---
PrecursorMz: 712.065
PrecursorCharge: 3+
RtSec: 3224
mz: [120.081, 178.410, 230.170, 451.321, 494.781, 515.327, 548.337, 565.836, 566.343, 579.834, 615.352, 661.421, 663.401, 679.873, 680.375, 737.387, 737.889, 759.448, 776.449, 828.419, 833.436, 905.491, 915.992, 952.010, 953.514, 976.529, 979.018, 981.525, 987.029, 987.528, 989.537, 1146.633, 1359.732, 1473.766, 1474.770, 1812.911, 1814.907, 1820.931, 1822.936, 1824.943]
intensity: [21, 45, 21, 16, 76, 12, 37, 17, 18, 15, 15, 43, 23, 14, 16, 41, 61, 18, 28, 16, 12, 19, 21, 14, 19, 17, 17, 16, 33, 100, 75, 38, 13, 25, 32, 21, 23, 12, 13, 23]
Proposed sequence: (tmtpro)-ARPFPDGLAEDID(-h2o)K(tmtpro)
Estimated probability: 90%
Other possibilities: none
Mods: a TMTpro tag on the N-terminus, dehydration on D13 and a TMTpro tag on K14
Molecular formula: C84[13C]14H154N20[15N]4O28
Backbone bonds with an ion: 7 of 13
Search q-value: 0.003
From protein: Elongation factor 2 (EEF2, P13639)
Taxon: Homo sapiens
Ions assigned: imm F = 120.08, y1 = 451.32, b6 2+ = 494.78, b2-NH3 = 515.33, y2 = 548.34, b8 2+ = 579.83, b9 2+ = 615.35, y3 = 661.42, b10 2+ = 679.87, b10 2+ iso1 = 680.38, b11 2+ = 737.39, b11 2+ iso1 = 737.89, b4-NH3 = 759.45, y4 = 776.45, b13-H2O 2+ = 833.44, y5 = 905.49, y6 = 976.53, y8 = 1146.63, b11 = 1473.77, b11 iso1 = 1474.77

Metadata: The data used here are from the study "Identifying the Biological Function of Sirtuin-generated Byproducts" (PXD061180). Organism(s): Homo sapiens. Recorded for this sample: strain: HCT116; material: cell lysate; extract: soluble fraction after 48-58 °C heat gradient; multiplexed treatments: water control, O-acetyl-ADP-ribose, ADP-ribose, nicotinamide, NAD, AMP (1 mM each). For digestion, trypsin was used. The peptide ions were fragmented by HCD; the mass spectrometer was Orbitrap Fusion Lumos.